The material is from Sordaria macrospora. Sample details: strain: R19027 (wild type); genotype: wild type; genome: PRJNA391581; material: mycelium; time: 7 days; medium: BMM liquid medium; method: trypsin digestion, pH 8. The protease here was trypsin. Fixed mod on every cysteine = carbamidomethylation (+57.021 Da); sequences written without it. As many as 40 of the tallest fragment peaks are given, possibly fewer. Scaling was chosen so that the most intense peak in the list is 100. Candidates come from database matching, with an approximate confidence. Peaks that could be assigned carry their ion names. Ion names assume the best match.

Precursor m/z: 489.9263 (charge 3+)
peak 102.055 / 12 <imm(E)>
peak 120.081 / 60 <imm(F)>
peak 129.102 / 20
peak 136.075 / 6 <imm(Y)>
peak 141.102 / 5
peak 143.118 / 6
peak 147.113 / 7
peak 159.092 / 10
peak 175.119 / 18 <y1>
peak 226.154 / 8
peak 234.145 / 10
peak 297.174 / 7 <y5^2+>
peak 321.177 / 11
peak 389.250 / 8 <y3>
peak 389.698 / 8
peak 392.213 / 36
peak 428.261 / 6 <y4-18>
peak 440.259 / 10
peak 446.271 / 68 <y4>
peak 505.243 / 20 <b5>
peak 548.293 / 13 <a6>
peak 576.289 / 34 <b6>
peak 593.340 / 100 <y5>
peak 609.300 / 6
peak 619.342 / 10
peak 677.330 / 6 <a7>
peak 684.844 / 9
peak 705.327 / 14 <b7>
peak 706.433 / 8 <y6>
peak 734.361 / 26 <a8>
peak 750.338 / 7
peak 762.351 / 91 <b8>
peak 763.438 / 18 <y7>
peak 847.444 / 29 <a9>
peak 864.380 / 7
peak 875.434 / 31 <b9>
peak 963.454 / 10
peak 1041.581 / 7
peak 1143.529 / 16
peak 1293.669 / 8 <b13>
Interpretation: RYAGGAEGLFGTLR (confident)
PTMs: none | Elemental formula: C65H102N20O19 | Matched intensity: 74% | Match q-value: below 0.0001 | Source protein: Amidase domain-containing protein (SMACR_00502, A0A8S9A442) | Protein positions: 444-457